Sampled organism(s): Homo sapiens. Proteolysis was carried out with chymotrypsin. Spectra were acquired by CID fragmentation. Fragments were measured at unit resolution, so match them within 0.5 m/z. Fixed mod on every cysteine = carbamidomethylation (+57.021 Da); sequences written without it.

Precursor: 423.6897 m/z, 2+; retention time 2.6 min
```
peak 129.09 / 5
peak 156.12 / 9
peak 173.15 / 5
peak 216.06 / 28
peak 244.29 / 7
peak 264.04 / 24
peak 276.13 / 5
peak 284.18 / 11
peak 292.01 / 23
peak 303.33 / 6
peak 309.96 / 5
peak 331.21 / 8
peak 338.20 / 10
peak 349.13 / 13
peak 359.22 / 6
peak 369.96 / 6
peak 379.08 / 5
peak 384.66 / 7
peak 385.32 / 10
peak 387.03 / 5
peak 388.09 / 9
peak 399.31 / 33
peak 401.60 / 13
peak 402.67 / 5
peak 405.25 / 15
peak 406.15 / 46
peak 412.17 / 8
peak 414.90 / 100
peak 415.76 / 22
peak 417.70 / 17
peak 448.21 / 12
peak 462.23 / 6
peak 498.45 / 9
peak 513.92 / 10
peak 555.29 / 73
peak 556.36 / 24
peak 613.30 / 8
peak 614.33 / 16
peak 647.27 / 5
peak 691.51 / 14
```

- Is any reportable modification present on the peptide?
  No, nothing to report.

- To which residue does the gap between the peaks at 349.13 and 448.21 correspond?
  They sit 99.08 apart, and that matches valine (V) (residue mass 99.07).

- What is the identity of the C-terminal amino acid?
  That is histidine (H).

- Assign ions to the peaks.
  156.12 → y1 +H
399.31 → y3 +SR
498.45 → y4 +V
555.29 → y5 +G
292.01 → b2 +CM
349.13 → b3 +G
448.21 → b4 +V
691.51 → b6 +SR
331.21 → b3-H2O
264.04 → a2
414.90 → p-H2O^2+
556.36 → y5 isotope

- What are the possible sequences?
  CMGVSRH (probable, 95%)

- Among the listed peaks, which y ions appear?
  y1, y3, y4 and y5.

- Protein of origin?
  Basement membrane-specific heparan sulfate proteoglycan core protein (HSPG2, P98160), residues 926 to 932.